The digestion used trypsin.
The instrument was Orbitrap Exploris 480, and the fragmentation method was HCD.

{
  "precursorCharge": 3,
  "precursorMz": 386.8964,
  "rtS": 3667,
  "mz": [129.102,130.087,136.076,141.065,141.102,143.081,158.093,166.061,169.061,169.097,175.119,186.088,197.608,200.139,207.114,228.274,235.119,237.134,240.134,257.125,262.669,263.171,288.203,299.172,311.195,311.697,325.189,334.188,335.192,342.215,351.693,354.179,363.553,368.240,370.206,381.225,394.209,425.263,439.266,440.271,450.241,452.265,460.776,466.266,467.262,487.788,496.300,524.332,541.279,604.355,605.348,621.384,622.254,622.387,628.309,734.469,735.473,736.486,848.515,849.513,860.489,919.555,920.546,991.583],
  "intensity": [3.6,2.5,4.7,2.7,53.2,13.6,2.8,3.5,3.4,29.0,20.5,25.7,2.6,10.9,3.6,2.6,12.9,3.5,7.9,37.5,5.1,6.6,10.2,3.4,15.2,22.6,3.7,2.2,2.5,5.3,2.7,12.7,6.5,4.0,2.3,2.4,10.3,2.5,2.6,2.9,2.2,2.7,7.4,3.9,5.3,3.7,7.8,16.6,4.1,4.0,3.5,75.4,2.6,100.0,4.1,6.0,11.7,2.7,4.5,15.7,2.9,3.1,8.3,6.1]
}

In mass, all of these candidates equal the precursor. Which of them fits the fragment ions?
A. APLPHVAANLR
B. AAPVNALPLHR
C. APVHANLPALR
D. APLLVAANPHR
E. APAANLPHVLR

Candidate E. How many b and y ions does each candidate match? 3 for A, 5 for B, 4 for C, 2 for D and 11 for E.

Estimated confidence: 99%
Peak annotations: 141.102: a2, 158.093: y1-NH3, 169.097: b2, 175.119: y1, 240.134: b3, 257.125: internal-AAN, 262.669: y4++, 288.203: y2, 299.172: internal-ANL, 311.195: y5++, 325.189: internal-NLP, 334.188: internal-PHV, 354.179: internal-PAAN, 381.225: precursor-NH3+++, 467.262: internal-PAANL, 524.332: y4, 604.355: y5-NH3, 621.384: y5, 734.469: y6, 848.515: y7, 919.555: y8